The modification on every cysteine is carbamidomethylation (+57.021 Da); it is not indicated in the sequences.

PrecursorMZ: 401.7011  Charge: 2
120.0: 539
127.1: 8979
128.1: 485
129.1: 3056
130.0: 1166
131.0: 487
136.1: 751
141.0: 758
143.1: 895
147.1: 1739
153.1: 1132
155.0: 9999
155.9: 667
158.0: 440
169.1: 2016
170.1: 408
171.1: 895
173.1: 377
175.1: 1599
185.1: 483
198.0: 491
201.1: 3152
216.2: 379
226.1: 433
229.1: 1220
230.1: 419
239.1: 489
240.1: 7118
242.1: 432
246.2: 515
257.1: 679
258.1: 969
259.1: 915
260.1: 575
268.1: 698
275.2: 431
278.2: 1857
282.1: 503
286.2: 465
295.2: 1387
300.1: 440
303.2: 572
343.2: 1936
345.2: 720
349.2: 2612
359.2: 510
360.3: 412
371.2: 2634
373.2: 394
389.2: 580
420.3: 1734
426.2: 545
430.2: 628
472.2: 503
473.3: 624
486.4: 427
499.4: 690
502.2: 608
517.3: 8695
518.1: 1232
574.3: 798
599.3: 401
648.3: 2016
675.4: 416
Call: GPMPAAMK - firm, 99%
Elemental formula: C34H59N9O9S2; Precursor error: -0.1 ppm; Share of listed intensity explained: 49%; Cleavages seen: 6 of 7; Residues whose order the peaks leave open: G1-P2
Fragment ions:
127.1 a2
129.1 y1-H2O
147.1 y1
155.0 b2
258.1 a3
268.1 b3-H2O
278.2 y2
286.2 b3
349.2 y3
420.3 y4
426.2 a5
517.3 y5
518.1 y5 M+1
648.3 y6

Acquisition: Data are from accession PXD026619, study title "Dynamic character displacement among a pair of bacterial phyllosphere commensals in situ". Species listed for the study: Rhizobium sp. Leaf68 and Sphingomonas sp. Leaf257. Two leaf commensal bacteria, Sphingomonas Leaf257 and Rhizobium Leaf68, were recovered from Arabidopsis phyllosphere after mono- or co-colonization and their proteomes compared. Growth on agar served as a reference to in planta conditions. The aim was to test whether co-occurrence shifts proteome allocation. Cleavage enzyme: trypsin. Fragment spectra were generated by HCD and measured on Orbitrap Fusion. Fragment m/z values are accurate only to about 0.5.